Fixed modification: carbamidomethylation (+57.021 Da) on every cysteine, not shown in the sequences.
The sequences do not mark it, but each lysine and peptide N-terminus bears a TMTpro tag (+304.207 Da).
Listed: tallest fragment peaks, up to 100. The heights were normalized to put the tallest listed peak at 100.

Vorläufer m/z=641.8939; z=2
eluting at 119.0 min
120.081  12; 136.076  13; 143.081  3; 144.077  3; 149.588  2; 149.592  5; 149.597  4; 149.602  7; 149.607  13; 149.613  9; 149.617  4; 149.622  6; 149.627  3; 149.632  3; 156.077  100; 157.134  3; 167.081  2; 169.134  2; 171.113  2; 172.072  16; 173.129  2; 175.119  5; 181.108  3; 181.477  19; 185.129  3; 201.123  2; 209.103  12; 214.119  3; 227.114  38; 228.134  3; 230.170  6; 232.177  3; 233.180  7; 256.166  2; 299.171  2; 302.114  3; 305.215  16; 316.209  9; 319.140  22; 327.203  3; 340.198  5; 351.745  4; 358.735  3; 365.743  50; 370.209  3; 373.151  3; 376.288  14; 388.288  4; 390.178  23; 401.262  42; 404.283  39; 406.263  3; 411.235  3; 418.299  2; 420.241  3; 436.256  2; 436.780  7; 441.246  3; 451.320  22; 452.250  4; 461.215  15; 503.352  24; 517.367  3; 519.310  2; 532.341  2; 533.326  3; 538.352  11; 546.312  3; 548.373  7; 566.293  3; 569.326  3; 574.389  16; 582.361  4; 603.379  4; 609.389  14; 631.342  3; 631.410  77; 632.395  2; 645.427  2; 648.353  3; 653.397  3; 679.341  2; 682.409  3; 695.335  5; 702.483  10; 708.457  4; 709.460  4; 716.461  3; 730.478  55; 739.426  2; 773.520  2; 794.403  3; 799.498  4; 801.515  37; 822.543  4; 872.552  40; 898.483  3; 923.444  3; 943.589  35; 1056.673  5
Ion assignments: y1 at 156.077, y2 at 227.114, y3 at 340.198, y4 at 411.235, b1 at 404.283, b2 at 503.352, b3 at 574.389, b4 at 631.410, b5 at 730.478, b6 at 801.515, b7 at 872.552, b8 at 943.589, b9 at 1056.673, y2-H2O at 209.103, a1 at 376.288, a5 at 702.483, a6 at 773.520, AA internal at 143.081, AL-CO internal at 157.134, VA internal at 171.113, AL internal at 185.129, AAA internal at 214.119, VAG internal at 228.134, AAL internal at 256.166, AGVA internal at 299.171, VAGV internal at 327.203, whole tag at 305.215
Best candidate: VVAGVAAALAH - confident, 99%
Molecular formula: C52[13C]7H100N14[15N]2O15
Monoisotopic mass: 1281.7730 Da
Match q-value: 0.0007
Neutral mass: 1281.773 Da
Stretches of unproven order: none

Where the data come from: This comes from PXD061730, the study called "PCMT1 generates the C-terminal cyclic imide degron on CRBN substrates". The study covers Homo sapiens and Mus musculus. Conditions of this sample: run type: fraction series; material: hippocampus; tmt channels: wild type and Crbn knockout mice (4 each); fraction: 14. Enzyme: trypsin. Mass spectrometer Orbitrap Eclipse, fragmentation HCD.